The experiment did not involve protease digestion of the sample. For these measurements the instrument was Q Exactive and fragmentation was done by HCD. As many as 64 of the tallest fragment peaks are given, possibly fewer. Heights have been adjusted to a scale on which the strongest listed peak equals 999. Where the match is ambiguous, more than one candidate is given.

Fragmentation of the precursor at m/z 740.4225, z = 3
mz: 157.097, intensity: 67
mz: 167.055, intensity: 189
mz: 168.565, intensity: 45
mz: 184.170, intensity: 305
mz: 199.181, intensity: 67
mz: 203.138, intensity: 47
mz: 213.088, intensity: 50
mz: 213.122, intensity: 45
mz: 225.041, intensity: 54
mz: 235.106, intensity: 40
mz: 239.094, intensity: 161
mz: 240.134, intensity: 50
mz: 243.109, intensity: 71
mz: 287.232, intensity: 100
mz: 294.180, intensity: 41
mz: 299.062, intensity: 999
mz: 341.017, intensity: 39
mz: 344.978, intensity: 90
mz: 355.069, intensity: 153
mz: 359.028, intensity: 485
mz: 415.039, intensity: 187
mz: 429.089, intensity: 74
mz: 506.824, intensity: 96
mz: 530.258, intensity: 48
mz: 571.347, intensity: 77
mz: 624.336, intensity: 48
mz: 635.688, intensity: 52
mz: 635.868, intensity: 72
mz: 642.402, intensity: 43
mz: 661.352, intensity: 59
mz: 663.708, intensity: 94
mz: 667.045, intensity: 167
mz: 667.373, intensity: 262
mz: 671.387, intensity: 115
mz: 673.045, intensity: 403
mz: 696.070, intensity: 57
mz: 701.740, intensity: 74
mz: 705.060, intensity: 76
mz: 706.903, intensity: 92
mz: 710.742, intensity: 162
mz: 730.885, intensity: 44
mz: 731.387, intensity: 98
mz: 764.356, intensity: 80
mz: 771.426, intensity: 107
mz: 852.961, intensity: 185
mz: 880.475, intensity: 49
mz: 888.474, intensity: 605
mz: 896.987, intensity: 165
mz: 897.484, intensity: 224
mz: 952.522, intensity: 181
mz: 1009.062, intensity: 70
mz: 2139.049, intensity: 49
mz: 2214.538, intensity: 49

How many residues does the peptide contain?
The peptide is 19 residues long.

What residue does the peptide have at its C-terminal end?
Alanine, written A.

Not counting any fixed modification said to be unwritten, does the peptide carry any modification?
Negative.

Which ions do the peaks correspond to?
m/z 203.138: y2 +LA
m/z 642.402: b5
m/z 506.824: b8++ +KNK
m/z 571.347: b9++ +E
m/z 635.868: b10++ +E
m/z 671.387: b11++ +A
m/z 706.903: b12++ +A
m/z 771.426: b13++ +E
m/z 852.961: b14++ +Y
m/z 888.474: b15++ +A
m/z 952.522: b16++ +K
m/z 1009.062: b17++ +L
m/z 240.134: b2-NH3

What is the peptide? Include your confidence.
1) KQRTKKNKEEAAEYAKLLA, probability 0.99

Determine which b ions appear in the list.
b5, b8, b9, b10, b11, b12, b13, b14, b15, b16 and b17.

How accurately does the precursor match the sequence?
We calculate m/z 740.4217, so the error is +1.0 ppm.